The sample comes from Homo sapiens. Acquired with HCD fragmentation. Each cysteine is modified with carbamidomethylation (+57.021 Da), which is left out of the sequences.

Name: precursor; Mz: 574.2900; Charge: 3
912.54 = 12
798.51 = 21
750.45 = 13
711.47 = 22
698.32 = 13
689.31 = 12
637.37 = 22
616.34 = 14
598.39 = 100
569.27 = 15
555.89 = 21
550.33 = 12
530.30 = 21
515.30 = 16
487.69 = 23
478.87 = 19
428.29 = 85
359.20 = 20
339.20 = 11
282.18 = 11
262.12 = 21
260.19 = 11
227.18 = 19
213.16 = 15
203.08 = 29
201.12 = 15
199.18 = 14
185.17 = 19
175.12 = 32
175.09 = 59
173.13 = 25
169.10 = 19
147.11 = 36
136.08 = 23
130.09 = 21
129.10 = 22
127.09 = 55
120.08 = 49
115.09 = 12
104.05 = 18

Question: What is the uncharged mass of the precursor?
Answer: The expression (m/z − 1.00728) × 3 evaluates to 1719.848 Da.

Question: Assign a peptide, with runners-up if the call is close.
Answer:
  AMTSSEMANSLGLPALK 0.99

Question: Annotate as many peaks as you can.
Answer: 104.05 = immonium M, 129.10 = y1-H2O, 130.09 = y1-NH3, 147.11 = y1, 169.10 = internal PA, 173.13 = internal SL-CO, 175.09 = a2, 201.12 = internal SL, 203.08 = b2, 260.19 = y2, 282.18 = internal LPA, 339.20 = internal GLPA, 428.29 = y4, 598.39 = y6, 711.47 = y7, 798.51 = y8, 912.54 = y9

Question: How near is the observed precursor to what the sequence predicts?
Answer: Theory gives m/z 574.2918; the error is then -3.1 ppm.

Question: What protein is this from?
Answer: ADP-ribosylation factor-like protein 1 (ARL1, P40616), residues 133 to 149.

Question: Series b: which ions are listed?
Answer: b2.